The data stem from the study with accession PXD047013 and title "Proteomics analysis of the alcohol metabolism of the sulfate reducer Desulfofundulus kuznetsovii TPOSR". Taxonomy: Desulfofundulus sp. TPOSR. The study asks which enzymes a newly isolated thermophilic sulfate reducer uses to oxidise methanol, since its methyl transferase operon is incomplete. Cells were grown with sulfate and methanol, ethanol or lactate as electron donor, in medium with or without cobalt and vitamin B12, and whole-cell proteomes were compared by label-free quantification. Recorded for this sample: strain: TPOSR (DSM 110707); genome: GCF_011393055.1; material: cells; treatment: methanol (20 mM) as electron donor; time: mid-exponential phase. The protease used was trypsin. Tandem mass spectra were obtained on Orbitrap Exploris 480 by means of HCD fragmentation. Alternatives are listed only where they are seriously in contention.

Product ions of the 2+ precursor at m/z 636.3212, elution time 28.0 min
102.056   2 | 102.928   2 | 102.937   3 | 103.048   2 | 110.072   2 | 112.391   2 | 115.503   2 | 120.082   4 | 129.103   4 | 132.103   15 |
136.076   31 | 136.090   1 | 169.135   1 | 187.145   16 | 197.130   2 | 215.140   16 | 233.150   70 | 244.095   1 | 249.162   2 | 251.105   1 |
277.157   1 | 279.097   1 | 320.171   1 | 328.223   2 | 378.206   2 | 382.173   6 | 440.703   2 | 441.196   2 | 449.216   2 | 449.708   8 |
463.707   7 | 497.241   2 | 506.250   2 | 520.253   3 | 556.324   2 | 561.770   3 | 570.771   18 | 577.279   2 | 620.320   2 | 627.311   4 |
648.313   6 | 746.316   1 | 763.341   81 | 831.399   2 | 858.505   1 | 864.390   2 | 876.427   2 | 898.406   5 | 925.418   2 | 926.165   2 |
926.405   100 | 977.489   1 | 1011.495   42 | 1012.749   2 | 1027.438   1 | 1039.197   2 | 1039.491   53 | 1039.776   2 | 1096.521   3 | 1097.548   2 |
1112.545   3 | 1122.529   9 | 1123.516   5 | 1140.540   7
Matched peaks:
y1: 132.103
y2: 233.150
b2: 320.171
b3: 449.216
b4: 520.253
b5: 577.279
b6: 648.313
b7: 763.341
b7^2: 382.173
b8: 926.405
b8^2: 463.707
b9: 1039.491
b10: 1140.540
b10^2: 570.771
y2-H2O: 215.140
y3-H2O: 328.223
b7-NH3: 746.316
b10-H2O: 1122.529
b10-NH3: 1123.516
b10-H2O^2: 561.770
a6: 620.320
a8: 898.406
a9: 1011.495
a10: 1112.545
precursor-H2O^2: 627.311
int GAD: 244.095
int YI-CO: 249.162
int DY-CO: 251.105
int YI: 277.157
int DY: 279.097
int YIT: 378.206
imm(E): 102.056
imm(Y): 136.076
Call: YREAGADYITI
Reliability: 99%
PTMs: none | Molecular formula: C57H86N14O19 | Explained intensity: 86% | From protein: [methyl-Co(III) methanol-specific corrinoid protein]:coenzyme M methyltransferase (SAMN02745219_02139, A0A1M6HX35) | Location: 194-204 | Precursor neutral mass: 1270.628 Da | Order taken from the database: Y1-R2